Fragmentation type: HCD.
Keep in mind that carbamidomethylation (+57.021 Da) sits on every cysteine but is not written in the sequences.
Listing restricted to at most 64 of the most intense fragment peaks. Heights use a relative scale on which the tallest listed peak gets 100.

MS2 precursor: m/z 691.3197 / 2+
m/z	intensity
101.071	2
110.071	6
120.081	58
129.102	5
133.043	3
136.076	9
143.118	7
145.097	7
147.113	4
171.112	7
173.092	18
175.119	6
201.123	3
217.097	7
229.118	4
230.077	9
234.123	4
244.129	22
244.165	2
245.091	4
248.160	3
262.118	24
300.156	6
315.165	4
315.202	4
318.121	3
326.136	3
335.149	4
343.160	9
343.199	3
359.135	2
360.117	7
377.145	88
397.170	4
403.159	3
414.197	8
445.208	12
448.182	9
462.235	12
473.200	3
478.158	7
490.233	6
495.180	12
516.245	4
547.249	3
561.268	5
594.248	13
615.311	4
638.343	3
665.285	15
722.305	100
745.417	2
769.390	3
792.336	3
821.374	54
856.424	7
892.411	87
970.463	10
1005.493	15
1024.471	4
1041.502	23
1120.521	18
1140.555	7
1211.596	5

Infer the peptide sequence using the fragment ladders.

Precursor m/z = 691.3197, charge = 2+, neutral mass = 1380.625 Da.

y series | from C-terminus | start H2O + H+ (19.018):
y1 175.119: +156.101 = R
y2 335.149: +160.030 = C(+57.02)
y3 495.180: +160.031 = C(+57.02)
y4 594.248: +99.068 = V
y5 665.285: +71.037 = A
y6 722.305: +57.020 = G
y7 821.374: +99.069 = V
y8 892.411: +71.037 = A
y9 1005.493: +113.082 = L/I
y10 1120.521: +115.028 = D
MH+ minus the last y ion: 261.11 = a gap, perhaps F + N

The b ladder begins at 1.007 (a proton) and is read from the N-terminus:
b2 262.118: +261.111 = a gap, perhaps F + N
b3 377.145: +115.027 = D
b4 490.233: +113.088 = L/I
b5 561.268: +71.035 = A

From these steps alone: [gap 261.111]DLAVGAVCCR. L stands for leucine or isoleucine, which have the same mass.

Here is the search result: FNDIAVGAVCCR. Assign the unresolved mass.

261.111 = FN (calculated 261.111)
Calculated mass 1380.628 Da; observed 1380.625 Da.

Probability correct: 99%
Ions assigned: 120.081 immonium F, 133.043 immonium C(cam), 143.118 internal AV-CO, 171.112 internal AV, 175.119 y1, 201.123 internal DI-CO, 229.118 internal DI, 230.077 internal ND, 234.123 a2, 245.091 b2-NH3, 262.118 b2, 300.156 internal DIA, 318.121 y2-NH3, 335.149 y2, 343.160 internal NDI, 359.135 b3-H2O, 360.117 b3-NH3, 377.145 b3, 414.197 internal NDIA, 462.235 a4, 473.200 b4-NH3, 478.158 y3-NH3, 490.233 b4, 495.180 y3, 561.268 b5, 594.248 y4, 665.285 y5, 722.305 y6, 821.374 y7, 892.411 y8, 1005.493 y9, 1120.521 y10